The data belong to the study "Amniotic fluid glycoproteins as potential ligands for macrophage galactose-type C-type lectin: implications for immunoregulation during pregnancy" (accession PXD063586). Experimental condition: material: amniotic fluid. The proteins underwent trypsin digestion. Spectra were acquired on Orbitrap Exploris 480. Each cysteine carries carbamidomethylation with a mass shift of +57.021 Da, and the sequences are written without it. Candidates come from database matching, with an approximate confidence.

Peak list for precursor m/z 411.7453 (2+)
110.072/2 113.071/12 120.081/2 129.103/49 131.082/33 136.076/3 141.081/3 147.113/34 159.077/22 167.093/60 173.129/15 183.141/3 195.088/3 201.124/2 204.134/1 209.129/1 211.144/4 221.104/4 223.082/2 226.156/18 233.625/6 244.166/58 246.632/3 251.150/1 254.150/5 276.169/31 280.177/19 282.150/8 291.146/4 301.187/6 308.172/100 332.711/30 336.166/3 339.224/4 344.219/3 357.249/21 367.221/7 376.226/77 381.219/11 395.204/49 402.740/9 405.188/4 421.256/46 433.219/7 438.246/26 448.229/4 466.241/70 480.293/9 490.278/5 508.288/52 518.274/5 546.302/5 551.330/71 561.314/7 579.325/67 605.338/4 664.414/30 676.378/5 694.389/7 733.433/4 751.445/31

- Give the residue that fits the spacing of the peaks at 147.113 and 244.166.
  The gap equals 97.053 and corresponds to proline (P), which has a residue mass of 97.053.

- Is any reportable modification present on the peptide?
  None.

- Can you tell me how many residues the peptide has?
  Length: 8 residues.

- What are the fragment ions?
  y1+ (147.113), y2+ (244.166), y6+ (664.414), y6++ (332.711), b2+ (159.077), b4+ (395.204), b5+ (508.288), b6+ (579.325), b7+ (676.378), y1-H2O+ (129.103), y2-H2O+ (226.156), b5-H2O+ (490.278), b6-H2O+ (561.314), a2+ (131.082), a5+ (480.293), a6+ (551.330), p-H2O++ (402.740), internal-VHLA (421.256), immonium H (110.072)

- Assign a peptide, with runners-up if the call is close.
  GTVHLAPK
Confidence: fairly confident

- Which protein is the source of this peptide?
  Obscurin (OBSCN, Q5VST9), residues 605 to 612.

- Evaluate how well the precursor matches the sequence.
  The m/z should be 411.7452 in theory, so the error is +0.1 ppm.